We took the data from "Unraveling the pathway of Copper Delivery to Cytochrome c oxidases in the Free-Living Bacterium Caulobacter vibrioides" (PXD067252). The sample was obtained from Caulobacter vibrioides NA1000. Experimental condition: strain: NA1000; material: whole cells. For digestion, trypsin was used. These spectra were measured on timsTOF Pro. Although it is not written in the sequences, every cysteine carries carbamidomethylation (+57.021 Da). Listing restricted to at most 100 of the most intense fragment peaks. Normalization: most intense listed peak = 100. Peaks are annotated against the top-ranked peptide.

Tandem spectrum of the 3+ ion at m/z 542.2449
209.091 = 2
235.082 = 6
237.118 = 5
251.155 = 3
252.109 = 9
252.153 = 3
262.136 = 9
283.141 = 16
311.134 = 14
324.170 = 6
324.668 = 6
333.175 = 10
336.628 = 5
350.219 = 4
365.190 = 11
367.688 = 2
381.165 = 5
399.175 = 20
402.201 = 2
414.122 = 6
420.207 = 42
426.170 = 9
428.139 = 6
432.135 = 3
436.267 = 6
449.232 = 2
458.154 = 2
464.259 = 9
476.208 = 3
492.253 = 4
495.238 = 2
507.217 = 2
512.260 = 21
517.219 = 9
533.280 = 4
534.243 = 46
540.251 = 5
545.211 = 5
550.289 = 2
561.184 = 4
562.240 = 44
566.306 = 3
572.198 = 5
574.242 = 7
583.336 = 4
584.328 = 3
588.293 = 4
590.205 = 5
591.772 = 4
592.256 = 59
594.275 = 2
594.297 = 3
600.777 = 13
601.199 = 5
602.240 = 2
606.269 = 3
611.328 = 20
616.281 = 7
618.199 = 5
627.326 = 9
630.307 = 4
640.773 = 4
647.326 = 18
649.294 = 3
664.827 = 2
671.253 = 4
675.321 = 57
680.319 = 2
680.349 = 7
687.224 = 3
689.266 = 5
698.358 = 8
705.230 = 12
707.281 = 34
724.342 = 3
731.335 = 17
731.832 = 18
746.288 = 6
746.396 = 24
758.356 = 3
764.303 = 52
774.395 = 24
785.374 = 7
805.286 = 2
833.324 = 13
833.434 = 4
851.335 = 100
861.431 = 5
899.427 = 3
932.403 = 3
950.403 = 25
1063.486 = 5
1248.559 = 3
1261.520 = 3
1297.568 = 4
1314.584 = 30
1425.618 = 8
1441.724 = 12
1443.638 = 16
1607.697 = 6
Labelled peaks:
m/z 252.109: int. NH
m/z 262.136: y2+
m/z 283.141: a2+
m/z 311.134: b2+
m/z 333.175: y3+
m/z 350.219: int. HLV
m/z 365.190: int. NHL
m/z 399.175: int. FNH
m/z 402.201: y4-H2O+
m/z 420.207: y4+
m/z 426.170: y9++
m/z 464.259: int. NHLV
m/z 512.260: int. FNHL
m/z 517.219: y5-H2O+
m/z 534.243: a4+
m/z 545.211: b4-NH3+
m/z 562.240: b4+
m/z 574.242: y6-H2O+
m/z 591.772: y12-H2O++
m/z 592.256: y6+
m/z 600.777: y12++
m/z 647.326: a5+
m/z 675.321: b5+
m/z 689.266: y7-H2O+
m/z 707.281: y7+
m/z 731.335: y14++
m/z 731.832: y14++ 13C
m/z 746.288: y8-H2O+
m/z 746.396: a6+
m/z 764.303: y8+
m/z 774.395: b6+
m/z 833.324: y9-H2O+
m/z 851.335: y9+
m/z 861.431: b7+
m/z 932.403: y10-H2O+
m/z 950.403: y10+
m/z 1063.486: y11+
m/z 1297.568: y13-NH3+
m/z 1314.584: y13+
m/z 1443.638: y14-H2O+
Leading candidate: YFNHLVSGDGDSADK [secure, 99%]
Calculated mass: 1623.7165 Da
Explained intensity: 75%
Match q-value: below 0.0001
Species: Caulobacter vibrioides
Neutral mass: 1623.713 Da
Residues whose order the peaks leave open: G10-D11, D14-K15